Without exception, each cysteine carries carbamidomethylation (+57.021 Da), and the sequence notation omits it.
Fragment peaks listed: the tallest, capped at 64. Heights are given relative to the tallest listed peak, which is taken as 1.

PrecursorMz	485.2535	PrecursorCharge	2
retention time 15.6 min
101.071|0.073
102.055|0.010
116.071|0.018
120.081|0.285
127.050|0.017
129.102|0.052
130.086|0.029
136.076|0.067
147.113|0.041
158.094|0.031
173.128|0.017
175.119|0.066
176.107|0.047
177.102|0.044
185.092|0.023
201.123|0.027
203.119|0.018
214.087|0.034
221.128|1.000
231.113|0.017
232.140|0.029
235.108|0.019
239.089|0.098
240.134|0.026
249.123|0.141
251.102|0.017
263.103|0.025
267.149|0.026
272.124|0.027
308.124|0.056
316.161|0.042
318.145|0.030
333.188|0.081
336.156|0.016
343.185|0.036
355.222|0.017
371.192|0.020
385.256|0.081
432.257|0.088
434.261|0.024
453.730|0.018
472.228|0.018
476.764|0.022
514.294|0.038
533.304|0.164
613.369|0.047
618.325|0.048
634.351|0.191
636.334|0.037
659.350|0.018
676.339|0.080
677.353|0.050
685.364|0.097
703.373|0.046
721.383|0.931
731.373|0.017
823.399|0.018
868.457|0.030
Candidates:
1) TFSTTVTGR	99%
Molecular formula: C41H68N12O15
Mass error: -0.3 ppm
Cleavages seen: 8 of 8
From protein: Apolipoprotein(a) (LPA, P08519)
Location: 1627-1635
Observed mass: 968.492 Da
Order not shown by the fragments: none
Interpreted peaks: 175.12: y1; 232.14: y2; 333.19: y3; 432.26: y4; 533.30: y5; 634.35: y6; 721.38: y7; 868.46: y8; 249.12: b2; 336.16: b3; 158.09: y1-NH3; 316.16: y3-NH3; 703.37: y7-H2O; 231.11: b2-H2O; 318.15: b3-H2O; 221.13: a2; 173.13: internal TV-CO; 201.12: internal TV; 235.11: internal FS; 120.08: immonium F

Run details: The origin of the sample is Homo sapiens. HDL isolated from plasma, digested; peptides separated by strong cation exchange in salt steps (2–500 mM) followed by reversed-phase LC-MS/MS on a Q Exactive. Experimental condition: material: high density lipoprotein (HDL) particles; clinical group: chronic heart failure, NYHA class IIIb; fraction: SCX salt step 10 mM; method: 2D SCX/RP LC-MS/MS, Q Exactive. The fragments were produced by HCD.